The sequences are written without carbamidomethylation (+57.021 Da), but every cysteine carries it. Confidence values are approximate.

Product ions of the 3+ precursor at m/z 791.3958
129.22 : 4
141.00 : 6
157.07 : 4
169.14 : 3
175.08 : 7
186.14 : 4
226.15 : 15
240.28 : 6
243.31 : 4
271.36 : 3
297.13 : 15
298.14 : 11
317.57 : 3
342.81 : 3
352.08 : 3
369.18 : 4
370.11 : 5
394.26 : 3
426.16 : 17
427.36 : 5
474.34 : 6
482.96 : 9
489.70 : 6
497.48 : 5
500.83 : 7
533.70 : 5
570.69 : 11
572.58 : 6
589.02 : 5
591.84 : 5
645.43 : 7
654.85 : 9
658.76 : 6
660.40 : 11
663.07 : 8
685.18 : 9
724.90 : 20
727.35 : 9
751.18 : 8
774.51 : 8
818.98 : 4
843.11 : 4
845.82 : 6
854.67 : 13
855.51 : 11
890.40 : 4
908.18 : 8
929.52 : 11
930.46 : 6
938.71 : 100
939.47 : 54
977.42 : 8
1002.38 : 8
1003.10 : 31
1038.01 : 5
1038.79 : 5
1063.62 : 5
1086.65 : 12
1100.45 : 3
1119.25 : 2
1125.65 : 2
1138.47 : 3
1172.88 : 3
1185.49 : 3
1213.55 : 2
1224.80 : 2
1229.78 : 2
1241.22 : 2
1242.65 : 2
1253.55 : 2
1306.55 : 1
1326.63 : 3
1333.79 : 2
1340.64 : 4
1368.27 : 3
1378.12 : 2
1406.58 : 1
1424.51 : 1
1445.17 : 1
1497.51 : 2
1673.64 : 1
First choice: (ac)-SAPAGAPAPEGGNQAPPNLTSNRR
Confidence in the match: 99%
Mods: acetylation on the N-terminus
Chemical formula: C98H158N34O35
Monoisotopic mass: 2371.1629 Da
Intensity explained: 32%
Cleavages seen: 9 of 23
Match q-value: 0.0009
From protein: Vesicle-associated membrane protein 2 (vamp2, Q7SZZ5)
Location: 2-25
Taxon: Danio rerio
Neutral mass: 2371.166 Da
Peaks accounted for: 175.08 (y1); 1125.65 (y10); 1253.55 (y11); 854.67 (y16²⁺); 938.71 (y18²⁺); 1038.01 (y21²⁺); 1086.65 (y22²⁺); 724.90 (y22³⁺); 369.18 (b4); 426.16 (b5); 929.52 (y18-H2O²⁺); 427.36 (b5 M+1)

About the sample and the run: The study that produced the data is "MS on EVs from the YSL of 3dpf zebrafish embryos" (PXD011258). The sample under study is from Danio rerio. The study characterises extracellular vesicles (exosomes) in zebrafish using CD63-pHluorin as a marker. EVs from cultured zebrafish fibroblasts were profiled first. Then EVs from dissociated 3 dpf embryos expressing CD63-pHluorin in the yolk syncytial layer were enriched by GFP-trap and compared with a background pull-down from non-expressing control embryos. Recorded for this sample: material: extracellular vesicles. For digestion, trypsin was used. The spectra come from LTQ Orbitrap, and fragmentation was by HCD. Fragment masses are of low resolution, good to about 0.5 m/z.